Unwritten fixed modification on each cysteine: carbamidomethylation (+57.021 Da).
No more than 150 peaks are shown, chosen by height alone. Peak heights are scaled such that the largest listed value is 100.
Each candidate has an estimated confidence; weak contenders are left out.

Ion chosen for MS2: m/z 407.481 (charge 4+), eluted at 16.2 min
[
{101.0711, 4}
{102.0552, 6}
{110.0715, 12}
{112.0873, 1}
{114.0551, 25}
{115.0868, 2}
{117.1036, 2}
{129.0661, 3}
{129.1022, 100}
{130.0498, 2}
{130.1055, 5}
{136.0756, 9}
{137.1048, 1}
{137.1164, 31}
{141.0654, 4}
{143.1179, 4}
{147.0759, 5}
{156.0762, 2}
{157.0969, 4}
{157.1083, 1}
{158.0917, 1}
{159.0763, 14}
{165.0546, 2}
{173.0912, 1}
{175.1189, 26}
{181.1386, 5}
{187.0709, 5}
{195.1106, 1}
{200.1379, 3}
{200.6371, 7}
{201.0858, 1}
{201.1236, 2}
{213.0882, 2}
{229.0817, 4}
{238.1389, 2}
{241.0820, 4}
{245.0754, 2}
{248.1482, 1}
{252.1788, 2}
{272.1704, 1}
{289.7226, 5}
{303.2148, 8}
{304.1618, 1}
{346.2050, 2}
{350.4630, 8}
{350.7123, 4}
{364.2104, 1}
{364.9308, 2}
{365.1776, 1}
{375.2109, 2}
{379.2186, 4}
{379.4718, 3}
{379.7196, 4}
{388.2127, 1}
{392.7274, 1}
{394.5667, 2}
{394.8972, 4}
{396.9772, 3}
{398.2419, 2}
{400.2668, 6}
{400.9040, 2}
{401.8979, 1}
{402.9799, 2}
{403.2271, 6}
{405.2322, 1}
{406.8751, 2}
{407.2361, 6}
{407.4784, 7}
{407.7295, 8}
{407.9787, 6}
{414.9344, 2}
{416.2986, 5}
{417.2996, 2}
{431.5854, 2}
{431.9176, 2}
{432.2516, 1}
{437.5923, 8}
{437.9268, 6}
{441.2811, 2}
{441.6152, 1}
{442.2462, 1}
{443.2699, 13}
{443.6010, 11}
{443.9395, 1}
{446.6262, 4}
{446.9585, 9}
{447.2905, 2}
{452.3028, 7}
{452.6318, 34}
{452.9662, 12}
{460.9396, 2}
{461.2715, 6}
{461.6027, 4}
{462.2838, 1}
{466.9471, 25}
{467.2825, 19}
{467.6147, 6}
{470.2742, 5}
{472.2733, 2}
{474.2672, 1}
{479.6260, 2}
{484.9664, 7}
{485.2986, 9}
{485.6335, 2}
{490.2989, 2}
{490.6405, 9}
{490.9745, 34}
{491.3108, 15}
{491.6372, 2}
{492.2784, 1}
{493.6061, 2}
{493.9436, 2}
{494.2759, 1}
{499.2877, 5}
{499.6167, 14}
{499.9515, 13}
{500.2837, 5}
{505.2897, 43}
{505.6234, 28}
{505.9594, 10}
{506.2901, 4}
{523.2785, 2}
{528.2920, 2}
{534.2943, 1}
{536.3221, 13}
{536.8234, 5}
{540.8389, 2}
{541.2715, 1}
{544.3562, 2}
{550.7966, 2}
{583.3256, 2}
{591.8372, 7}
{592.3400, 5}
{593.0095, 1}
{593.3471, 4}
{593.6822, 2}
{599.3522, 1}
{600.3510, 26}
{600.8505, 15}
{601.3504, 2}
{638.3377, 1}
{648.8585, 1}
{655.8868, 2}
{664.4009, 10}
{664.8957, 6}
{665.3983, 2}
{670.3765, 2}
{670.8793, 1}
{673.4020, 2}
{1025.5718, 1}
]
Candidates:
1. (+42.01)-ADAKQKRNEQLKR (very strong)
Mods: acetylation on the N-terminus; Elemental formula: C67H119N25O22; Theoretical neutral mass: 1625.8962 Da; Matched intensity: 42%; Protein match: Protein phosphatase 1 regulatory subunit 12A (PPP1R12A, O14974); Species: Homo sapiens; Residues the ladder does not order: R7-N8
Peak labels: 101.0711 -> imm(Q), 102.0552 -> imm(E), 112.0873 -> imm(R-17), 114.0551 -> b1, 157.1083 -> y1-18, 158.0917 -> y1-17, 175.1189 -> y1, 200.1379 -> y3-17^2, 201.0858 -> a2, 229.0817 -> b2, 303.2148 -> y2, 350.4630 -> y11^4, 350.7123 -> y11^4 M+1, 379.2186 -> y12^4, 379.4718 -> y12^4 M+1, 379.7196 -> y12^4 M+2, 402.9799 -> precursor-18^4, 403.2271 -> precursor-17^4, 407.4784 -> precursor^4, 407.7295 -> precursor^4 M+1, 407.9787 -> precursor^4 M+2, 416.2986 -> y3, 417.2996 -> y3 M+1, 443.2699 -> y10^3, 443.6010 -> y10^3 M+1, 443.9395 -> y10^3 M+2, 466.9471 -> y11^3, 467.2825 -> y11^3 M+1, 467.6147 -> y11^3 M+2, 472.2733 -> y7^2, 499.2877 -> internal EQLK, 505.2897 -> y12^3, 505.6234 -> y12^3 M+1, 505.9594 -> y12^3 M+2, 506.2901 -> y12^3 M+3, 528.2920 -> internal KRNE, 536.3221 -> y8^2, 536.8234 -> y8^2 M+1, 544.3562 -> y4, 591.8372 -> y9-17^2, 592.3400 -> y9-17^2 M+1, 600.3510 -> y9^2, 600.8505 -> y9^2 M+1, 601.3504 -> y9^2 M+2, 655.8868 -> y10-17^2, 664.4009 -> y10^2, 673.4020 -> y5

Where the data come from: The sample derives from Homo sapiens. The study combines limited proteolysis with SILAC to find proteins whose conformation differs between the non-tumorigenic breast epithelial cell line MCF-10A and the breast cancer cell line MCF-7. Lysates from the two labelled cell lines were mixed and digested either with proteinase K then trypsin, or with trypsin alone. MCF-7 versus MCF-7 mixes served as a null control. Sample details: strain: MCF-7; material: cell lysate; method: SILAC, Q Exactive; silac pair: MCF-7 vs MCF-7 control. MS/MS fragmentation: HCD.